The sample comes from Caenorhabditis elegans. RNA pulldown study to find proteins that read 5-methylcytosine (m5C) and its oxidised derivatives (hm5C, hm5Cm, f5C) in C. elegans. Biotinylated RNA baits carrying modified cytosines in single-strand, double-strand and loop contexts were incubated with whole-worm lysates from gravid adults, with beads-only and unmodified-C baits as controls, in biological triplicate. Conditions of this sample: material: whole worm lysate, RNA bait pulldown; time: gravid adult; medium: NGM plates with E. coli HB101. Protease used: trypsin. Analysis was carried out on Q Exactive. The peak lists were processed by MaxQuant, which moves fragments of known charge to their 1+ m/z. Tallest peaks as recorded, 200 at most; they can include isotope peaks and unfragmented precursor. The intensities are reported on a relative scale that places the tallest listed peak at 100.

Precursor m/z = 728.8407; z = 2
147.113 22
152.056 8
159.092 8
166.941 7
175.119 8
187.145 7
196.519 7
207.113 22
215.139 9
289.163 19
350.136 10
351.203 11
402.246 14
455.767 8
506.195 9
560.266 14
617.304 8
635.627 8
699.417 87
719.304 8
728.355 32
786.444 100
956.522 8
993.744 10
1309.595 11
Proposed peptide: FSDSSM(ox)SPSLLNR
Chance of being right: 99%
Modifications: oxidation on M6; Theoretical neutral mass: 1455.6664 Da; Bonds covered: 7 of 12; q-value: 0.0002; Protein match: Probable ATP-dependent RNA helicase DDX52 (ddx-52, Q21736); Organism: Caenorhabditis elegans; Measured neutral mass: 1455.667 Da; Residues the ladder does not order: S2-D3, S4-M6, P8-L10
Peak assignments: 175.119 = y1, 289.163 = y2, 402.246 = y3, 699.417 = y6, 786.444 = y7, 1309.595 = y12, 350.136 = b3, 956.522 = y9-64, 506.195 = b5-18, 207.113 = a2